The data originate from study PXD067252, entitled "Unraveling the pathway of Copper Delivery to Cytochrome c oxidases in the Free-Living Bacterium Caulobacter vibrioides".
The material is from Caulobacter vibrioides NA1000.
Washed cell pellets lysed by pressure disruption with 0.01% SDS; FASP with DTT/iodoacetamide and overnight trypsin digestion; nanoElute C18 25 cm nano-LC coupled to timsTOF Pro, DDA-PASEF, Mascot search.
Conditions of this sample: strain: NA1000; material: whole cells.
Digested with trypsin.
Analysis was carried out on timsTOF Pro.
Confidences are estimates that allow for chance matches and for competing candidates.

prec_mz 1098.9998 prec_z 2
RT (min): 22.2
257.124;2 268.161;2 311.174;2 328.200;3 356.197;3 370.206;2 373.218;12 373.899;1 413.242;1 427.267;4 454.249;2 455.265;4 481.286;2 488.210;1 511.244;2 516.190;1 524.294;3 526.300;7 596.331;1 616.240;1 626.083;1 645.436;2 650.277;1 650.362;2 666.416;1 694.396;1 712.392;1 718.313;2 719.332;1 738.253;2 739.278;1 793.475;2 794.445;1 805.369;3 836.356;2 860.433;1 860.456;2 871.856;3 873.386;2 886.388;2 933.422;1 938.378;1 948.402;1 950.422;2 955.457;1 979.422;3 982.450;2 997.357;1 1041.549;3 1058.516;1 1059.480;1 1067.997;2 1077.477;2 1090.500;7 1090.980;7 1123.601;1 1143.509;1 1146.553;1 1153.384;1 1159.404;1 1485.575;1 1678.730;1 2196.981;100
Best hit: AVAGGVASVM[Oxidation]M[Oxidation]NSGQSC[Carbamidomethyl]NAPTR
Confidence: 0.90
Formula: C85H145N29O33S3
Precursor mass error: +5.9 ppm
Intensity explained: 68%
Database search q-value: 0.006
From protein: Aldehyde dehydrogenase (CCNA_00424, A0A0H3C6U9)
Marked peaks:
a5 328.200
b5 356.197
y3 373.218
a6 427.267
b6 455.265
b7 526.300
b9-H2O 694.396
b9 712.392
y7 805.369
y15^2+ 836.356
y16^2+ 871.856
y8 933.422
y10-H2O 1059.480
y10 1077.477
p-NH3^2+ 1090.500
y13 1485.575
y16-CH4SO 1678.730
p 2196.981